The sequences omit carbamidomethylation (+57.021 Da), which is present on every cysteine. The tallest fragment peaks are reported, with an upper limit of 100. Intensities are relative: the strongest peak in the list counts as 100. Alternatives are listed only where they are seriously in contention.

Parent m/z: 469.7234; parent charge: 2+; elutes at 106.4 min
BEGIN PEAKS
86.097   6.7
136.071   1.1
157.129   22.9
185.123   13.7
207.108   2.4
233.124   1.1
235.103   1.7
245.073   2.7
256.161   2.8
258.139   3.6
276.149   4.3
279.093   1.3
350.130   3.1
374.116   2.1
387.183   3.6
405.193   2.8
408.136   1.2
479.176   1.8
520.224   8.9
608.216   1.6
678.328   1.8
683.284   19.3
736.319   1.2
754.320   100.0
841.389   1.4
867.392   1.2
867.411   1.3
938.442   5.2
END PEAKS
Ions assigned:
* 276.149 = y2
* 405.193 = y3
* 520.224 = y4
* 683.284 = y5
* 754.320 = y6
* 867.411 = y7
* 256.161 = b3
* 258.139 = y2-H2O
* 387.183 = y3-H2O
* 736.319 = y6-H2O
* 938.442 = precursor
* 350.130 = internal-AYD
* 374.116 = internal-DEE
* 408.136 = internal-YDE
* 479.176 = internal-AYDE
* 86.097 = imm. L/I
Sequences that fit: {"AIAYDEEK": 0.99}
Mods: none
Elemental formula: C41H63N9O16
Error: -7.5 ppm
Matched intensity: 76%
Bond coverage: 6 of 7
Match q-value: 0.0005
Protein's organism: Helicobacter pylori
Order not fixed by the main ion series: E7-K8

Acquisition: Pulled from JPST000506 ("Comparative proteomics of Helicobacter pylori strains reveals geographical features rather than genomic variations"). Conditions of this sample: organism: Helicobacter pylori. Proteins were subjected to digestion with trypsin.